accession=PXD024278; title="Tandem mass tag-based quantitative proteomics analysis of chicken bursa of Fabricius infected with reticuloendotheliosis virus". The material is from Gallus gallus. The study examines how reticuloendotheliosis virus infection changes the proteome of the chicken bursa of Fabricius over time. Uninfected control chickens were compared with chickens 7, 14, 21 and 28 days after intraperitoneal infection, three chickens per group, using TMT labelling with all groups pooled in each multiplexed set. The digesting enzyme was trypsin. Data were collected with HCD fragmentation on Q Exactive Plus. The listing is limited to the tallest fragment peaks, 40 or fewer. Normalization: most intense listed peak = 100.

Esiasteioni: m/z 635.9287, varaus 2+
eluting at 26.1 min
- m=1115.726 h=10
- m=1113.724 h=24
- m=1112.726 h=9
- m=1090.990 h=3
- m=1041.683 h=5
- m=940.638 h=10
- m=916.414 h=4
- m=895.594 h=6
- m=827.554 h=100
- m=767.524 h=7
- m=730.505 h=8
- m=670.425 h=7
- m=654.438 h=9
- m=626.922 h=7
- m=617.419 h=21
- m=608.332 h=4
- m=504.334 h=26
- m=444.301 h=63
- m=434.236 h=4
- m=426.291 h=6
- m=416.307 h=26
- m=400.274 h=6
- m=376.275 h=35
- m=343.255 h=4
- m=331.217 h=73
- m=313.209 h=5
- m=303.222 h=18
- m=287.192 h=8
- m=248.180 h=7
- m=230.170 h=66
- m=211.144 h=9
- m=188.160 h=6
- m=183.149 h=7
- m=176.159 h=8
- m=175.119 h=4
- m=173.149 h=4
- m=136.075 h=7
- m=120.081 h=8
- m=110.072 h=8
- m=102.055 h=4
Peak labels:
internal IP-CO 183.149
internal IP 211.144
cleaved tag 230.170
a1+ 303.222
b1+ 331.217
y1+ 376.275
a2+ 416.307
b2-H2O+ 426.291
b2+ 444.301
y2+ 504.334
y3+ 617.419
p-H2O++ 626.922
b4+ 654.438
y4+ 730.505
b5+ 767.524
y5+ 827.554
y6+ 940.638
Proposed peptide: (tmt)-TIPIIQK(tmt) (almost certain)
Theoretical neutral mass: 1269.8426 Da
Precursor neutral mass: 1269.843 Da
Order taken from the database: none